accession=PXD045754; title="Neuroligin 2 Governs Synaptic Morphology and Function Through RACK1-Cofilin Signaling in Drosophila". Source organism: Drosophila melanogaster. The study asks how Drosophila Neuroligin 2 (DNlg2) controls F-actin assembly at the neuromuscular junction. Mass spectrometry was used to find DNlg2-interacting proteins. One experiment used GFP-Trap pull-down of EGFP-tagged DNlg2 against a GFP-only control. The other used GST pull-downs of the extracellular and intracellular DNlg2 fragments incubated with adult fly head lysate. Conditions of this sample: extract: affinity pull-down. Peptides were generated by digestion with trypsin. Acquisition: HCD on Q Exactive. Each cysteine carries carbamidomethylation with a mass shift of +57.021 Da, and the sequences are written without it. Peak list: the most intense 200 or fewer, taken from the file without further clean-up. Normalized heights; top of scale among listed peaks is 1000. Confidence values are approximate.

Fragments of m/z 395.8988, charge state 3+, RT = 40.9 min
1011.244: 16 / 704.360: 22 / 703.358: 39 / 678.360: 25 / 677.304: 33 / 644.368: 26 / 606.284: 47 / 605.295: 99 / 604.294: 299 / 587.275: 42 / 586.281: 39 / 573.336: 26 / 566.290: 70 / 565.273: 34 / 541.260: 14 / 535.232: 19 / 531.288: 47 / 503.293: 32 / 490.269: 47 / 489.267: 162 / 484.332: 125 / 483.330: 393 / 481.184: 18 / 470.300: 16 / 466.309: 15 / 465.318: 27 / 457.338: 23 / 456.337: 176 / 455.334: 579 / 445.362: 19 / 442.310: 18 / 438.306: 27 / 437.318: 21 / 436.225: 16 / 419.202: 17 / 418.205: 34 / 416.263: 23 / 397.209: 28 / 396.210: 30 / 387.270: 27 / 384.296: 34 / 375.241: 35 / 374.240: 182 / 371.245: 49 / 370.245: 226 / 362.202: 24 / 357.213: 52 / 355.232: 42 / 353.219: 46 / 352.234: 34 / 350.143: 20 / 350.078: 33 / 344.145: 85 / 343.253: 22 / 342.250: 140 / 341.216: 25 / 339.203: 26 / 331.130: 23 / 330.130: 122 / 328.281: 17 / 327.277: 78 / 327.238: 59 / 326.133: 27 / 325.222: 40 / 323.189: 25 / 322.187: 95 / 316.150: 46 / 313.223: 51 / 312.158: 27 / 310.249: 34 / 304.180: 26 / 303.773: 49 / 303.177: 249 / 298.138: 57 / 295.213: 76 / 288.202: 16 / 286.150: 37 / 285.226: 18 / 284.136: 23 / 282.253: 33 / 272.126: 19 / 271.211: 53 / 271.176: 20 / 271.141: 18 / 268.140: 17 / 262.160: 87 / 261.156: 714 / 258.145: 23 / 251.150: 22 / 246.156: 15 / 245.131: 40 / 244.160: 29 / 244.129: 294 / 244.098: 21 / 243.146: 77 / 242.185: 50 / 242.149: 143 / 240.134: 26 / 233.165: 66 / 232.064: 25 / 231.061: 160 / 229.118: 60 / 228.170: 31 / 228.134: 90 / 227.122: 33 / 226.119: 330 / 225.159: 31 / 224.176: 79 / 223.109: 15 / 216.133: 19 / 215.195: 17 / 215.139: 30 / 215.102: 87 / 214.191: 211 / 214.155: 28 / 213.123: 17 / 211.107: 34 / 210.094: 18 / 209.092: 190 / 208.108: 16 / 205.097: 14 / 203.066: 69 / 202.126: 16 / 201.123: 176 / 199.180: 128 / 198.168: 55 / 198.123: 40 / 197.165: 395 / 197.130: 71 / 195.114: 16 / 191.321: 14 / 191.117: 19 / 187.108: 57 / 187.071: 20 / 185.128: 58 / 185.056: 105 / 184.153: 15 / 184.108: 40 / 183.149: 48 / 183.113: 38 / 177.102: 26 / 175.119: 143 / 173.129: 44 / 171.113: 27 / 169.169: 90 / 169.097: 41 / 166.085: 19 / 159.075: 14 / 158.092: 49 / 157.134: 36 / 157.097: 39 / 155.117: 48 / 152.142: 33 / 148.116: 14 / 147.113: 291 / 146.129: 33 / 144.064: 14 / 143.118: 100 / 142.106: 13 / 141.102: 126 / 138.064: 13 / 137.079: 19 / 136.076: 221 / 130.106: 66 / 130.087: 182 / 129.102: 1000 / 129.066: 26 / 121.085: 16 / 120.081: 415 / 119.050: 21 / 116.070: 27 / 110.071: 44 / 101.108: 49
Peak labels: 147.11 = y1; 261.16 = y2; 374.24 = y3; 489.27 = y4; 604.29 = y5; 703.36 = y6; 242.19 = b2; 313.22 = b3; 370.25 = b4; 483.33 = b5; 129.10 = y1-H2O; 130.09 = y1-NH3; 243.15 = y2-H2O; 244.13 = y2-NH3; 357.21 = y3-NH3; 586.28 = y5-H2O; 224.18 = b2-H2O; 225.16 = b2-NH3; 295.21 = b3-H2O; 352.23 = b4-H2O; 353.22 = b4-NH3; 465.32 = b5-H2O; 233.17 = b5-H2O 2+; 101.11 = a1; 214.19 = a2; 285.23 = a3; 342.25 = a4; 455.33 = a5; 242.15 = IAG internal; 330.13 = VDD internal; 341.22 = AGIV internal; 344.15 = DDI internal; 355.23 = IAGI internal; 130.11 = y1-H2O M+1; 148.12 = y1 M+1; 215.20 = a2 M+1; 245.13 = y2-NH3 M+1; 262.16 = y2 M+1; 331.13 = VDD internal M+1; 343.25 = a4 M+1; 371.25 = b4 M+1; 375.24 = y3 M+1; 456.34 = a5 M+1; 457.34 = a5 M+2; 484.33 = b5 M+1; 490.27 = y4 M+1; 605.30 = y5 M+1; 704.36 = y6 M+1
Shortlist: {"KIAGIVDDINK": 0.99}
Explained intensity: 51%
Protein's organism: Drosophila melanogaster
Order not shown by the fragments: K1-I2